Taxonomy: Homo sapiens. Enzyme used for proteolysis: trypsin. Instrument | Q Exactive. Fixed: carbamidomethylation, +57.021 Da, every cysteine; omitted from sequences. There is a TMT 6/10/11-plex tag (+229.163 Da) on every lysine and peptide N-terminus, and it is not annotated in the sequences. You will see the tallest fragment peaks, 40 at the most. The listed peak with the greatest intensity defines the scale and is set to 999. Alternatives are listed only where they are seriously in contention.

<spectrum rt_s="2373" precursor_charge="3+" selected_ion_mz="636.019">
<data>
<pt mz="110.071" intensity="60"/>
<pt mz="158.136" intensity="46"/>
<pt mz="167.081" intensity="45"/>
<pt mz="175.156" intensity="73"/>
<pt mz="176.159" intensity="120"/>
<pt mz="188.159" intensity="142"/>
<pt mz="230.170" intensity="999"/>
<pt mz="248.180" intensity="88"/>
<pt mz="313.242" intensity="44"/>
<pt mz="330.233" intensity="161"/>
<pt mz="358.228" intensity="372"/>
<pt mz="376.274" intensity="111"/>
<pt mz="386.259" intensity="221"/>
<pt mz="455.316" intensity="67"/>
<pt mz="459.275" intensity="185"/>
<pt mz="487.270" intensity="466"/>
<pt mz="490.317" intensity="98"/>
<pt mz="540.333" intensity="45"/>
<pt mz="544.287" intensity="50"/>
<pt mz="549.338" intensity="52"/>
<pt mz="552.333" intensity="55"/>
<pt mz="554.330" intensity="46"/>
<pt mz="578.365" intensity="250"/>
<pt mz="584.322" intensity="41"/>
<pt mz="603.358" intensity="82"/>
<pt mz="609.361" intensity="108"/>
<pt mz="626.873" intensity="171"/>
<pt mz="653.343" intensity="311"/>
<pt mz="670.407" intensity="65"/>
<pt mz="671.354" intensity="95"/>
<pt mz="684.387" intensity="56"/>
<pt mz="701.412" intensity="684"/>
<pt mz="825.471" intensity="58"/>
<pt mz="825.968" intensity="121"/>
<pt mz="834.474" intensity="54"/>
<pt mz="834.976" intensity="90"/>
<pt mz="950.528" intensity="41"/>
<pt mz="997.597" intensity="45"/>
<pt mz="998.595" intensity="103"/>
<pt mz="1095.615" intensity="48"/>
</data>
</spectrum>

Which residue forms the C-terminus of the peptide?
Residue: lysine (K).

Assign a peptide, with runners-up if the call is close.
QEPS(ph)PKPNNK (prob. 99%)

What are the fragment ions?
| m/z | ion |
|---|---|
| 376.27 | y1 |
| 490.32 | y2 |
| 701.41 | y4 |
| 578.37 | y6++ |
| 358.23 | b1 |
| 487.27 | b2 |
| 584.32 | b3 |
| 684.39 | y4-NH3 |
| 653.34 | b4-H3PO4 |
| 554.33 | b6-H3PO4++ |
| 330.23 | a1 |
| 459.28 | a2 |
| 603.36 | prec-H3PO4+++ |
| 455.32 | int(PK) |
| 230.17 | cleaved tag |